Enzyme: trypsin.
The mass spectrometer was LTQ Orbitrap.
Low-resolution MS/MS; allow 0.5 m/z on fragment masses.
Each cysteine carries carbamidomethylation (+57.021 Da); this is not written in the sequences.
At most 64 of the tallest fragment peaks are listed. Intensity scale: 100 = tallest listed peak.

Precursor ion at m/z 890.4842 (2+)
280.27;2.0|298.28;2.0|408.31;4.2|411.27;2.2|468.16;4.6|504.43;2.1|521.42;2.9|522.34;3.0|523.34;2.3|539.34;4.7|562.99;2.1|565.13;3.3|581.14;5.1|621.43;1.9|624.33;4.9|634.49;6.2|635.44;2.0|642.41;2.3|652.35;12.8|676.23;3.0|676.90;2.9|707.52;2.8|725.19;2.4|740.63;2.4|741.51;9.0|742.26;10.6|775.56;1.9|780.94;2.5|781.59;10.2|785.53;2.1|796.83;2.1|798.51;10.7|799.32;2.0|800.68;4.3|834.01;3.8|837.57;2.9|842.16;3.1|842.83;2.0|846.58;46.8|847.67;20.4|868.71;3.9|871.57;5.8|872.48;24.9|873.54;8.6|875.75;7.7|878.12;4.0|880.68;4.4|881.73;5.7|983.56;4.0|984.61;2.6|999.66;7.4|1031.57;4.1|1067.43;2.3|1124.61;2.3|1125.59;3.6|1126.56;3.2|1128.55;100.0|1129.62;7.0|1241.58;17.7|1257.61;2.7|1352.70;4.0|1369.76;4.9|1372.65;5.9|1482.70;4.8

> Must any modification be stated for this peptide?
Yes - a heavy SILAC label on R15.

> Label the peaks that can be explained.
280.27 (b3-H2O), 298.28 (b3), 408.31 (y3), 411.27 (b4), 521.42 (b5-H2O), 522.34 (b5-NH3), 539.34 (b5), 624.33 (a6), 652.35 (y5 or b6), 742.26 (y12 2+), 798.51 (y13 2+), 846.58 (y14 2+), 999.66 (b9), 1031.57 (y8), 1128.55 (y9), 1129.62 (y9 isotope), 1241.58 (y10), 1257.61 (b11), 1352.70 (y11-NH3), 1369.76 (y11), 1372.65 (b12), 1482.70 (y12)

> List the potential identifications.
SPLLQLPHIEEDNLR[Label:13C(6)] 0.99